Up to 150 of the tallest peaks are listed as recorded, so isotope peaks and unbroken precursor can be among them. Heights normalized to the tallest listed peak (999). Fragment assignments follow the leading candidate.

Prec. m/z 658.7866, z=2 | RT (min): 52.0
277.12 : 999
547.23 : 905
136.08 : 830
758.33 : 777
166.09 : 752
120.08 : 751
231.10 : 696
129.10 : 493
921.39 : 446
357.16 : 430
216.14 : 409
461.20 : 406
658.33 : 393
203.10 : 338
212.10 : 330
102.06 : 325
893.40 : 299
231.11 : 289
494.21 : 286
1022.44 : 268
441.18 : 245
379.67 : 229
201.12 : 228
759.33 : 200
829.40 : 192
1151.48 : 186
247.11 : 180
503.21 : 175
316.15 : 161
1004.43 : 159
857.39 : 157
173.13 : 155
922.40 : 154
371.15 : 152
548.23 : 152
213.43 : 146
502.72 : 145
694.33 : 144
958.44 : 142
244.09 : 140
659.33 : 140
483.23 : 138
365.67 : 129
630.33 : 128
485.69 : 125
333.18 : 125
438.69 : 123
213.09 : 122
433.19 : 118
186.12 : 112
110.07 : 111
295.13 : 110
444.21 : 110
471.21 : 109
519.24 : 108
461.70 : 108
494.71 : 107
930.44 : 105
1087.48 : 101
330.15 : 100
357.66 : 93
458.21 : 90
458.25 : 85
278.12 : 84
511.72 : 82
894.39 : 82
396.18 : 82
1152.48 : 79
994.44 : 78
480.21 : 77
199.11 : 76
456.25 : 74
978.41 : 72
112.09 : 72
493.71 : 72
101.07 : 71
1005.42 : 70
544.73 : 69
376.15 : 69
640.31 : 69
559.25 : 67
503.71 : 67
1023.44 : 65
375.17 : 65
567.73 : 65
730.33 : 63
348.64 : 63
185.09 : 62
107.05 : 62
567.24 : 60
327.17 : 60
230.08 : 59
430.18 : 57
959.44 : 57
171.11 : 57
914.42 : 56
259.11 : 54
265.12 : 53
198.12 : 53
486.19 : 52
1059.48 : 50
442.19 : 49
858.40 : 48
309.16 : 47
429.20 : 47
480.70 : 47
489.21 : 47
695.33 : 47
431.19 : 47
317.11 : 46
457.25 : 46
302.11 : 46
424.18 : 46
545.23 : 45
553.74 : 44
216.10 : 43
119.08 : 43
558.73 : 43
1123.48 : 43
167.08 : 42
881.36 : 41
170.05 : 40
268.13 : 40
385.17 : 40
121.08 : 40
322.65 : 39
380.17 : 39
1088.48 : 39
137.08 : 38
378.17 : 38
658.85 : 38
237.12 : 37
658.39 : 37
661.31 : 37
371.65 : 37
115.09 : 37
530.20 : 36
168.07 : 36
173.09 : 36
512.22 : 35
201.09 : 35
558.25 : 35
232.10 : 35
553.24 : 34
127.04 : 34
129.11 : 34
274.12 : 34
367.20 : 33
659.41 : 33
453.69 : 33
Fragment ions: 166.09 (y1), 295.13 (y2), 396.18 (y3), 433.19 (b3), 547.23 (b4), 322.65 (b5 2+), 758.33 (b6), 379.67 (b6 2+), 921.39 (b7), 461.20 (b7 2+), 1022.44 (b8), 511.72 (b8 2+), 1151.48 (b9), 277.12 (y2-H2O), 378.17 (y3-H2O), 483.23 (b4-CH4SO), 530.20 (b4-NH3), 694.33 (b6-CH4SO), 371.15 (b6-NH3 2+), 857.39 (b7-CH4SO), 958.44 (b8-CH4SO), 1004.43 (b8-H2O), 1005.42 (b8-NH3), 502.72 (b8-H2O 2+), 503.21 (b8-NH3 2+), 1087.48 (b9-CH4SO), 567.24 (b9-H2O 2+), 567.73 (b9-NH3 2+), 129.11 (a1), 519.24 (a4), 730.33 (a6), 893.40 (a7), 994.44 (a8), 1123.48 (a9), 203.10 (internal TE-CO), 212.10 (internal NP), 213.09 (internal TE-H2O), 231.10 (internal TE), 237.12 (internal YT-CO), 247.11 (internal YT-H2O), 265.12 (internal YT), 375.17 (internal PNY), 489.21 (internal NPNY), 102.06 (imm E), 112.09 (imm R-NH3), 120.08 (imm F), 136.08 (imm Y), 121.08 (imm F isotope), 137.08 (imm Y isotope), 232.10 (internal TE isotope), 278.12 (y2-H2O isotope), 371.65 (b6-NH3 2+ isotope), 380.17 (b6 2+ isotope), 461.70 (b7 2+ isotope), 503.71 (b8-NH3 2+ isotope), 512.22 (b8 2+ isotope), 548.23 (b4 isotope), 759.33 (b6 isotope), 858.40 (b7-CH4SO isotope), 894.39 (a7 isotope), 922.40 (b7 isotope), 959.44 (b8-CH4SO isotope), 1023.44 (b8 isotope), 1088.48 (b9-CH4SO isotope), 1152.48 (b9 isotope)
Potential peptides: {"REM[+15.9949]NPNYTEF": "secure"}
Theoretical neutral mass: 1315.5503 Da
Matched intensity: 61%
Backbone bonds with an ion: 7 of 9

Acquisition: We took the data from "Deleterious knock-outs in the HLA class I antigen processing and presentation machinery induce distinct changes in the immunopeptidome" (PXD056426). The biological material was derived from Homo sapiens. Experimental condition: strain: HAP1; material: cultured cells; extract: HLA class I immunopeptides (W6/32 immunoprecipitation). Was there a digestion step? No, the peptides were measured without protease treatment. Fragment spectra were generated by HCD and measured on Q Exactive HF.